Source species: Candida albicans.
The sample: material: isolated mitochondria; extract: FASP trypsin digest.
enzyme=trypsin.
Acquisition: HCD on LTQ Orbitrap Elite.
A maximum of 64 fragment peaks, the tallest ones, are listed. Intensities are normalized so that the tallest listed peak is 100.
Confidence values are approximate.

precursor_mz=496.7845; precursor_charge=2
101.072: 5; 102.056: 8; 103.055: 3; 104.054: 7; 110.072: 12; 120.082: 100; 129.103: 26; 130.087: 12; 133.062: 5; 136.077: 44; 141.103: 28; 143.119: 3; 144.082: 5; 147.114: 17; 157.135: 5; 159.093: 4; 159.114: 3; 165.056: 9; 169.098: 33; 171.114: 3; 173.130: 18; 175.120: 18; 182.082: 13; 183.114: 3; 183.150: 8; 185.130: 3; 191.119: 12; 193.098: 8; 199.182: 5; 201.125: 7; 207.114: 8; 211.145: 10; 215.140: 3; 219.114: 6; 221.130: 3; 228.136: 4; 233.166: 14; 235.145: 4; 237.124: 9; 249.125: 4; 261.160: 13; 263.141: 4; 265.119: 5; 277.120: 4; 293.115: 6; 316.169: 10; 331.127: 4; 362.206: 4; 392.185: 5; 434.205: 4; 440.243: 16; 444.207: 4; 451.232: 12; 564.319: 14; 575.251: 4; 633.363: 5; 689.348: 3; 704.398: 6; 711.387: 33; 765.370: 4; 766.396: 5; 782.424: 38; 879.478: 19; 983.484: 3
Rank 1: IPAFIFER
Certainty: 99%
Competing matches: none
Monoisotopic mass: 991.5491 Da
Mass error: +5.4 ppm
Cleavages seen: 6 of 7
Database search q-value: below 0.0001
From protein: Casein kinase II subunit alpha (CKA2, Q59ZI9)
Location: 111-118
Neutral mass: 991.554 Da
Order taken from the database: F6-E7
Fragment ions: 120.08 is Imm-F | 782.42 is y6 | 711.39 is y5 | 879.48 is y7 | 175.12 is y1 | 440.24 is y7²⁺ | 564.32 is y4 | 451.23 is y3 | 211.15 is b2 | 316.17 is internal PAF | 183.15 is a2 | 102.06 is Imm-E | 434.21 is y3-NH3